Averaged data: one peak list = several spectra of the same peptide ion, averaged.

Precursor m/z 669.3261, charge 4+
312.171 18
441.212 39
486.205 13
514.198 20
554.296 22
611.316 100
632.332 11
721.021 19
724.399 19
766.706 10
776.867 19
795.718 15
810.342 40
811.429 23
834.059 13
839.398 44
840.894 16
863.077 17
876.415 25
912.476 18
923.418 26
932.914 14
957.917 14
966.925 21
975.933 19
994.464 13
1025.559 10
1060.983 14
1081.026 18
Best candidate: SAMSHPQALAQC[+57.0215]EHTLTSLGIEHR
Posterior probability: 99%
Other candidates: none close
Modifications: carbamidomethylation on C12; Calculated monoisotopic mass: 2673.2752 Da; Backbone bonds with an ion: 18 of 23; Order not shown by the fragments: P6-A8, C12-E13, H14-T15, H23-R24
Labelled peaks: 312.17 y2, 441.21 y3, 486.21 a5, 514.20 b5, 554.30 y4, 611.32 y5, 632.33 y11++, 721.02 y19+++, 724.40 y6, 766.71 y20+++, 776.87 y13++, 795.72 y21+++, 810.34 b8, 811.43 y7, 839.40 y22+++, 840.89 y14++, 863.08 y23+++, 876.42 y15++, 912.48 y8, 923.42 b9, 966.93 b18-H2O++, 975.93 b18++, 994.46 b10, 1025.56 y9, 1060.98 b20++, 1081.03 y19++

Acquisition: Sample organism: Zea mays. Tandem mass spectra were obtained by CID.